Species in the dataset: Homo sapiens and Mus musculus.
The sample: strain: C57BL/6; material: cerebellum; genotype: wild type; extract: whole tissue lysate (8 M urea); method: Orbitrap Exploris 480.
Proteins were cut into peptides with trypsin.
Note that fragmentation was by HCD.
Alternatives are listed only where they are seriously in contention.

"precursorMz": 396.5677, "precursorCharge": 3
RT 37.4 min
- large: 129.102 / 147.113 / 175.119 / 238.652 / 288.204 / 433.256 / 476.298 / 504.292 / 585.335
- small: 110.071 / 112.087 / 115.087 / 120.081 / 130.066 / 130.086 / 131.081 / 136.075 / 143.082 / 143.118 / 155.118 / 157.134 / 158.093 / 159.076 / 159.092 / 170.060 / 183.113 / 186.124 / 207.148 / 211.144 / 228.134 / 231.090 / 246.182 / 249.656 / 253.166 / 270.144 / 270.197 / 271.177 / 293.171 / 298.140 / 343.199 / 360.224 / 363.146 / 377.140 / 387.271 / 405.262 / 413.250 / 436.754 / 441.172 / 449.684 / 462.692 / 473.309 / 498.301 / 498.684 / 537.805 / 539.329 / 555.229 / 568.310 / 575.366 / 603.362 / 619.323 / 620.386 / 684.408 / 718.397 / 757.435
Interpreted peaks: 112.087 R-NH3 immonium | 136.075 Y immonium | 155.118 int T(-h2o)V-CO | 158.093 y(1)-NH3 | 175.119 y(1) | 183.113 int T(-h2o)V | 253.166 b(2)-NH3 | 271.177 y(2)-NH3 | 288.204 y(2) | 293.171 y(5)(2+) | 298.140 int VDT(-h2o) | 387.271 y(3) | 405.262 a(3) | 433.256 b(3) | 476.298 a(4) | 504.292 b(4) | 537.805 y(9)(2+) | 568.310 y(5)-NH3 | 575.366 a(5) | 585.335 y(5) | 603.362 b(5) | 684.408 y(6)
Call: LRYAVDT(-h2o)VLR, probability 0.85 or LRYAVD(-h2o)TVLR, probability 0.05
Positional isomers that this scan does not fully resolve.
Modifications: dehydration on T7 | Monoisotopic mass: 1186.6822 Da | Precursor mass error: -0.8 ppm | Explained intensity: 56% | Order taken from the database: R2-Y3, D6-T7